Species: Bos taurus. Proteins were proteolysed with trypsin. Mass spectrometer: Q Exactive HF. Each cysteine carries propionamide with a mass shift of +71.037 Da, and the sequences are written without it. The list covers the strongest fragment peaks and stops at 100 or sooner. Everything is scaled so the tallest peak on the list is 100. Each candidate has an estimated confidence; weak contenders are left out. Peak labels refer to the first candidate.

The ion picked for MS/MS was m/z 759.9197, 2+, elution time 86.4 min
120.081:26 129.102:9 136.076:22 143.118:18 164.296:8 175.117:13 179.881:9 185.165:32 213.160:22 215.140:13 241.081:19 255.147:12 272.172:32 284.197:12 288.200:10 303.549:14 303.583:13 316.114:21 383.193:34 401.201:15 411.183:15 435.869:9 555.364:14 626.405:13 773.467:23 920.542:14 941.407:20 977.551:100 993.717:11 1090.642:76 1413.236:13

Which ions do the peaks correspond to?
y1 175.117; y2 272.172; y5 555.364; y6 626.405; y7 773.467; y8 920.542; y9 977.551; y10 1090.642; b3 316.114; y2-NH3 255.147; b2-H2O 241.081; b4-H2O 411.183; int. GIL 284.197; immonium F 120.081

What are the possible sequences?
EEGILGFFAGLIPR
Posterior probability: 0.99

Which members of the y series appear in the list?
y1, y2, y5, y6, y7, y8, y9 and y10.

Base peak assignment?
You are looking at y9 at m/z 977.551, which corresponds to the last 9 residues (GFFAGLIPR), charge 1+.